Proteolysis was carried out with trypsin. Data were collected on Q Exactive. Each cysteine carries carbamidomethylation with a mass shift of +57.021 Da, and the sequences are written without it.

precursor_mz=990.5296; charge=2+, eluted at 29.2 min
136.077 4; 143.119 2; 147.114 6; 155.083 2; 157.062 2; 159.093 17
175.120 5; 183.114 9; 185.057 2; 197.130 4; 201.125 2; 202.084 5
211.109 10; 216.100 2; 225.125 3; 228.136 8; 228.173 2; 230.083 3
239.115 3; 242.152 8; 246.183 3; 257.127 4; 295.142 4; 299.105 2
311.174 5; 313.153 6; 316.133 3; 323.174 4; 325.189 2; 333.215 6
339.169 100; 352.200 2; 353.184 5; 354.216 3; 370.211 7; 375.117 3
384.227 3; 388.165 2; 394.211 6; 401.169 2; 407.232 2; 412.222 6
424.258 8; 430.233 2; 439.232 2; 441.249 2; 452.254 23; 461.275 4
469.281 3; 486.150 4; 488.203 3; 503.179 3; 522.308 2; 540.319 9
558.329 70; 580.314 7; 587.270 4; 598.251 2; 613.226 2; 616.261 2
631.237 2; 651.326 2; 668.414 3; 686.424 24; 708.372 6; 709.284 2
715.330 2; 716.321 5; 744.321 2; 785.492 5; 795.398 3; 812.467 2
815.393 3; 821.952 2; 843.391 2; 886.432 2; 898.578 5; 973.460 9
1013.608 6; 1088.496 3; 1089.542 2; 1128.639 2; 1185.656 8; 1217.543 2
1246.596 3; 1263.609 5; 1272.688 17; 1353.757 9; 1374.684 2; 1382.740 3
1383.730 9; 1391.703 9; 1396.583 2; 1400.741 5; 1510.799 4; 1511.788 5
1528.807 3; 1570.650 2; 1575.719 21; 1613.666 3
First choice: PVQM[+15.9949]QQPGAELVKPGASVK (confidence 98%)
Formula: C86H146N24O27S; Theoretical neutral mass: 1979.0510 Da; Explained intensity: 25%; Bond coverage: 10 of 18; Residues whose order the peaks leave open: P1-V2, M4-E10, G15-A16
Assignments: [(147.114, "y1"), (197.130, "b2"), (216.100, "int(GAS)"), (228.173, "y2-H2O"), (246.183, "y2"), (313.153, "int(PGAS)"), (325.189, "b3"), (333.215, "y3"), (354.216, "int(KPGA)"), (412.222, "int(PGASV)"), (461.275, "y5"), (540.319, "y6-H2O"), (558.329, "y6"), (668.414, "y7-H2O"), (686.424, "y7"), (785.492, "y8"), (898.578, "y9")]